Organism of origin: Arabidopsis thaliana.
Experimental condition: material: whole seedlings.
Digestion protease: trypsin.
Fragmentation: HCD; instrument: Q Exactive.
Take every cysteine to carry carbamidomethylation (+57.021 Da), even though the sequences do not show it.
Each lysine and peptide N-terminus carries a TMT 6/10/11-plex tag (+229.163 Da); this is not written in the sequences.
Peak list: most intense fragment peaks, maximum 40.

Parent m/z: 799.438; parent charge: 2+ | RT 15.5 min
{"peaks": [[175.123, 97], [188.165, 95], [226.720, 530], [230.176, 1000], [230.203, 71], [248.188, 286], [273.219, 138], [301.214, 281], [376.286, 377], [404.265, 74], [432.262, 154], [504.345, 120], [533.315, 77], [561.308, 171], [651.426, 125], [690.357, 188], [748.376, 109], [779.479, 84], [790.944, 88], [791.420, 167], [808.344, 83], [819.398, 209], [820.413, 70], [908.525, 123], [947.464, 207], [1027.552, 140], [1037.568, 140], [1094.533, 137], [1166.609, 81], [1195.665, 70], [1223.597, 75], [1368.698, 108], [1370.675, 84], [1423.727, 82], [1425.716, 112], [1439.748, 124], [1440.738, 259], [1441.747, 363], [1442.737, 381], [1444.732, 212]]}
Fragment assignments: 230.176: intact tag, 376.286: y1, 301.214: b1, 819.398: b5, 947.464: b6, 690.357: b4, 561.308: b3, 432.262: b2, 1037.568: y6, 273.219: a1, 1094.533: b7, 651.426: y3, 908.525: y5, 504.345: y2, 790.944: parent-NH3^2+, 779.479: y4, 1166.609: y7, 533.315: a3, 404.265: a2, 820.413: b5 isotope
Likeliest peptide: AMEEEQFQK [99%]
Modified residues: only the fixed ones
Elemental formula: C64[13C]8H114N14[15N]2O22S
Theoretical neutral mass: 1596.8223 Da
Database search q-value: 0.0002
Observed mass: 1596.861 Da